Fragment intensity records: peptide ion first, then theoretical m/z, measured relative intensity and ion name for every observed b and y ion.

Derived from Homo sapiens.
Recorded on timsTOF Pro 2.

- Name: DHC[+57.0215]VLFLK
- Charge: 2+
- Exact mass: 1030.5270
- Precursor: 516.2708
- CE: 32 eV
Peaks
253.093 (0.38) "b2",
407.265 (0.26) "y3",
413.124 (0.69) "b3",
512.192 (0.55) "b4",
520.349 (0.62) "y4",
619.418 (0.36) "y5",
625.276 (1.00) "b5",
772.345 (0.76) "b6",
779.448 (0.31) "y6"

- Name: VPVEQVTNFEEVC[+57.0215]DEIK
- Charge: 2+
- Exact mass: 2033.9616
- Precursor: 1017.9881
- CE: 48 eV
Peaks
553.298 (1.00) "b5",
652.366 (0.62) "b6",
664.297 (0.40) "y5",
763.365 (0.81) "y6",
867.457 (0.70) "b8",
892.408 (0.31) "y7",
1014.525 (0.70) "b9",
1021.451 (0.37) "y8",
1282.562 (0.55) "y10",
1383.610 (0.59) "y11"

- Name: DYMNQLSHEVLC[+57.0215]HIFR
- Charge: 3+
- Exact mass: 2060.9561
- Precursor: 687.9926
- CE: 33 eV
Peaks
279.098 (0.54) "b2",
423.226 (0.66) "y6++",
435.271 (0.30) "y3",
524.181 (0.35) "b4",
537.282 (0.57) "y8++",
572.330 (0.33) "y4",
605.811 (0.38) "y9++",
609.266 (0.38) "b10++",
649.327 (0.57) "y10++",
705.869 (0.40) "y11++",
732.361 (0.32) "y5",
826.920 (1.00) "y13++",
845.445 (0.58) "y6",
852.356 (0.46) "b7",
892.440 (0.40) "y14++",
944.513 (0.32) "y7",
1073.556 (0.36) "y8",
1217.526 (0.41) "b10"

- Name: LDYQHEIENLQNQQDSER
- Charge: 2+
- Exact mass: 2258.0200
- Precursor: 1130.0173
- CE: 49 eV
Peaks
391.194 (0.38) "y3",
520.240 (0.66) "b4",
657.299 (0.51) "b5",
762.338 (0.38) "y6",
786.342 (0.47) "b6",
876.381 (0.86) "y7",
899.426 (0.69) "b7",
1004.439 (0.45) "y8",
1028.468 (0.54) "b8",
1117.523 (0.53) "y9",
1231.566 (0.70) "y10",
1360.609 (1.00) "y11",
1473.693 (0.45) "y12"

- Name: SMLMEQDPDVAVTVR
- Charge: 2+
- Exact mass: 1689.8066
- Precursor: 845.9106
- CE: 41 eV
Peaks
219.080 (0.54) "b2",
332.164 (0.52) "b3",
375.235 (0.87) "y3",
463.204 (0.46) "b4",
474.303 (0.19) "y4",
545.341 (0.45) "y5",
592.247 (0.40) "b5",
644.409 (0.41) "y6",
720.305 (0.23) "b6",
759.436 (0.52) "y7",
835.332 (0.49) "b7",
856.489 (1.00) "y8",
971.516 (0.34) "y9",
1099.574 (0.51) "y10",
1146.481 (0.04) "b10",
1228.617 (0.17) "y11",
1359.657 (0.31) "y12",
1472.741 (0.27) "y13"

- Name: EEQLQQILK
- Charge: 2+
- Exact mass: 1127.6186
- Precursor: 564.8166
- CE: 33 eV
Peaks
260.197 (0.58) "y2",
373.281 (0.38) "y3",
501.340 (0.85) "y4",
629.398 (1.00) "y5",
742.482 (0.38) "y6",
869.436 (0.90) "b7",
870.541 (0.32) "y7",
982.520 (0.61) "b8"

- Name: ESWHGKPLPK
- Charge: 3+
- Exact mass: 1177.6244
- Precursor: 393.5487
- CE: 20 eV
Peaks
217.082 (0.37) "b2",
227.655 (0.03) "y4++",
244.166 (1.00) "y2",
270.614 (0.10) "b4++",
320.213 (0.32) "y6++",
357.250 (0.23) "y3",
388.742 (0.53) "y7++",
454.302 (0.62) "y4",
468.240 (0.68) "b8++",
481.782 (0.32) "y8++",
516.767 (0.38) "b9++",
525.298 (0.78) "y9++",
540.220 (0.36) "b4",
582.397 (0.15) "y5",
639.419 (0.27) "y6",
725.337 (0.20) "b6",
776.478 (0.28) "y7"